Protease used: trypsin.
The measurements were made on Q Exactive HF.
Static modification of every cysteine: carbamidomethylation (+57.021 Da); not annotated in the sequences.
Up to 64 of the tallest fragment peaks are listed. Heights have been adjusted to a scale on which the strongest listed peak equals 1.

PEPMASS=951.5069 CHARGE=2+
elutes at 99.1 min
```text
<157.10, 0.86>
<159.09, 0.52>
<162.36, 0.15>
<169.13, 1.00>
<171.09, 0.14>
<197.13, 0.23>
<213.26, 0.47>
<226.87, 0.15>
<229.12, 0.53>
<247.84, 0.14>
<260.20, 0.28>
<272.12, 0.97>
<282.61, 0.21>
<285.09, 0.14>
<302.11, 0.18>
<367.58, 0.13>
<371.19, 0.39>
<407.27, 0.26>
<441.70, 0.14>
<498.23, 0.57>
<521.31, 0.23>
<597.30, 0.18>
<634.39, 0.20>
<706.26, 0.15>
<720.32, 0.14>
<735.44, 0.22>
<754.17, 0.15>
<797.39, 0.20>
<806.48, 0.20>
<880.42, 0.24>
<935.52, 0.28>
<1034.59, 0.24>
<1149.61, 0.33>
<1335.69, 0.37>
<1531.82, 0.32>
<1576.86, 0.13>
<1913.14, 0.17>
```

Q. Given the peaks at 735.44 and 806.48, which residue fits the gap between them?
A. The gap equals 71.04 and corresponds to alanine (A), which has a residue mass of 71.04.

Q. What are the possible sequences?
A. [+43.0058]-LDVPVWDVEATLNFLK
How sure: fairly confident

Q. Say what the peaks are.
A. 157.10 -> b1, 159.09 -> W immonium, 169.13 -> internal VP-CO, 197.13 -> internal VP, 229.12 -> internal VE, 260.20 -> y2, 272.12 -> b2, 302.11 -> internal WD, 371.19 -> b3, 407.27 -> y3, 498.23 -> internal PVWD, 521.31 -> y4, 597.30 -> internal PVWDV, 634.39 -> y5, 735.44 -> y6, 806.48 -> y7, 935.52 -> y8, 1034.59 -> y9, 1149.61 -> y10, 1335.69 -> y11, 1531.82 -> y13

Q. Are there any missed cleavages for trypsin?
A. Missed sites: 0.